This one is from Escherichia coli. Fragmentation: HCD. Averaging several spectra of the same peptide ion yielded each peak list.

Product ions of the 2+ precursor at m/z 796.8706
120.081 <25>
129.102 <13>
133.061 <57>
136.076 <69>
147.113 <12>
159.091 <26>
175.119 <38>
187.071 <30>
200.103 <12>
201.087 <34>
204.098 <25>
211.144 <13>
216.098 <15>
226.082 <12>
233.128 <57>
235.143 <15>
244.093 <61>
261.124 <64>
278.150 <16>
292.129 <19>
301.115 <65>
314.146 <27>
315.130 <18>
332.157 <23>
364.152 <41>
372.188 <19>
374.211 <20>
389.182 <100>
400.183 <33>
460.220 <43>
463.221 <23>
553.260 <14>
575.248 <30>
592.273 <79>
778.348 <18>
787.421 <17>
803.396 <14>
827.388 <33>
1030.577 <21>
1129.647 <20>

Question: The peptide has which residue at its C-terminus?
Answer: N (asparagine).

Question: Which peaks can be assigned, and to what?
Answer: 133.06 [y1], 204.10 [y2], 332.16 [y3], 592.27 [y5], 778.35 [y6], 244.09 [b2], 301.12 [b3], 400.18 [b4], 187.07 [y2-NH3], 314.15 [y3-H2O], 315.13 [y3-NH3], 575.25 [y5-NH3], 226.08 [b2-H2O], 553.26 [b6-NH3], 216.10 [a2], 372.19 [a4], 200.10 [internal-QA], 233.13 [internal-PY-CO], 261.12 [internal-PY], 292.13 [internal-YQ], 389.18 [internal-PYQ], 460.22 [internal-PYQA], 136.08 [imm. Y], 159.09 [imm. W]

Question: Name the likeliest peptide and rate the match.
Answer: NEGVVASSAWPYQAN [99%]

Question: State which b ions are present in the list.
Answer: b2, b3 and b4.

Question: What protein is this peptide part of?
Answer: Bifunctional polyhydroxybutyrate synthase / ABC transporter periplasmic binding protein (ydcS, P76108), residues 248 to 262.

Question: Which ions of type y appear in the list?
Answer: y1, y2, y3, y5 and y6.

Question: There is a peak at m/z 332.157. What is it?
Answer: Assignment for m/z 332.157: y3, i.e. the last 3 residues (QAN), charge 1+.